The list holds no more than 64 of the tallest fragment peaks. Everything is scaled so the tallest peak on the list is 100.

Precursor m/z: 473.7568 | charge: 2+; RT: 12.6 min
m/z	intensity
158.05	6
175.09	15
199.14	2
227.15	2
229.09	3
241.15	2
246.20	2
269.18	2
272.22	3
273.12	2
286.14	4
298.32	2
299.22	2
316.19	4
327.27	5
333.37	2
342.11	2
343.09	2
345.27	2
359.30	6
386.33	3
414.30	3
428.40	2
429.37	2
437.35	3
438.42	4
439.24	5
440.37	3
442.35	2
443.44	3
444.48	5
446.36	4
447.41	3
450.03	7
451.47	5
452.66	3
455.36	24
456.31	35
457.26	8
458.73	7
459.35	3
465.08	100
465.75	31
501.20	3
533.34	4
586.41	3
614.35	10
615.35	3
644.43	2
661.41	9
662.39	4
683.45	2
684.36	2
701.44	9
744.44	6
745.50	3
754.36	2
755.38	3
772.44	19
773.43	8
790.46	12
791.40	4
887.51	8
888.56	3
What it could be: {"REQSLSAR": "99%"}
Theoretical neutral mass: 945.4992 Da; Bonds covered: 7 of 7; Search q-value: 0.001; Protein's organism: Butyrivibrio fibrisolvens; Precursor neutral mass: 945.499 Da
Explained peaks: 465.08 [precursor-H2O++] | 772.44 [b7] | 175.09 [y1] | 790.46 [y7] | 614.35 [b5] | 661.41 [y6] | 701.44 [b6] | 158.05 [y1-NH3] | 744.44 [a7] | 791.40 [y7 M+1] | 316.19 [y3-NH3] | 446.36 [y4] | 533.34 [y5] | 286.14 [b2] | 662.39 [y6 M+1] | 615.35 [b5 M+1] | 386.33 [a3] | 586.41 [a5] | 501.20 [b4] | 229.09 [y2-NH3] | 414.30 [b3] | 755.38 [b7-NH3] | 684.36 [b6-NH3] | 683.45 [b6-H2O] | 644.43 [y6-NH3] | 269.18 [b2-NH3] | 246.20 [y2]

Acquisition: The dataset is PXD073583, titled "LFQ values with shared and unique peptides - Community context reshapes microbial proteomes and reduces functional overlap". Synthetic consortia of gut-derived bacteria were grown as single cultures, pairwise cultures and four-member communities in YCFA medium with wheat straw fiber or fructose as the carbon source. Proteomes of cell pellets and supernatants were profiled to test how community partners, versus carbon source, shape each species' protein abundance and functional overlap. The sample: medium: YCFA medium. Proteins were subjected to digestion with trypsin. Fragmentation = CID. Fragment masses are of low resolution, good to about 0.5 m/z.